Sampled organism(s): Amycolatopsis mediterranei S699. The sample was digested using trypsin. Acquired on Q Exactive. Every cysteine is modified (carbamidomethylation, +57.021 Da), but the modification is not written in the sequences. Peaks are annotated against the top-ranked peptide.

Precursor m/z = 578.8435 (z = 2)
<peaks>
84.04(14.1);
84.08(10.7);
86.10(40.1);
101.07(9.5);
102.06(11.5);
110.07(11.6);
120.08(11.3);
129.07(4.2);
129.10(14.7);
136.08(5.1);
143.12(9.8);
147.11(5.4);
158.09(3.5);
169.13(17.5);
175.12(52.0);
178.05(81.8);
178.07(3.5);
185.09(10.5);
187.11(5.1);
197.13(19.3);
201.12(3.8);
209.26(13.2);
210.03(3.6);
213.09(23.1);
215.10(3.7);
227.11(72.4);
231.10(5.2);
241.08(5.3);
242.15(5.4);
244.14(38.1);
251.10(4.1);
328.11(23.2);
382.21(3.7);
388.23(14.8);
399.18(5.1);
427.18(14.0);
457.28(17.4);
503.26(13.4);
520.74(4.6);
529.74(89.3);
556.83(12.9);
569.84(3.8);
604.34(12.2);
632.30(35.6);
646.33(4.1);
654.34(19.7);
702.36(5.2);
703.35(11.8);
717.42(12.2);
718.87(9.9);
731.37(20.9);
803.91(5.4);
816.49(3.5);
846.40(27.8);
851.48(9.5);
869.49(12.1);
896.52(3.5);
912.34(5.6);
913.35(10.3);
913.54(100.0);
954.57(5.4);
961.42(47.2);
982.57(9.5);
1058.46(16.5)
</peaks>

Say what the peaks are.
y8 = 913.54; b2-NH3 = 227.11; y1 = 175.12; imm L/I = 86.10; b2 = 244.14; y8++ = 457.28; y5 = 604.34; y6 = 717.42; b8 = 869.49; b8-H2O = 851.48; b9 = 982.57; a9 = 954.57; p-H2O++ = 569.84; y1-NH3 = 158.09; y8-NH3 = 896.52; y7 = 816.49

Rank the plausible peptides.
SRPVITNTIR
Confidence: secure

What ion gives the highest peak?
Ion: y8. m/z: 913.54. Corresponds to the last 8 residues (PVITNTIR), charge 1+.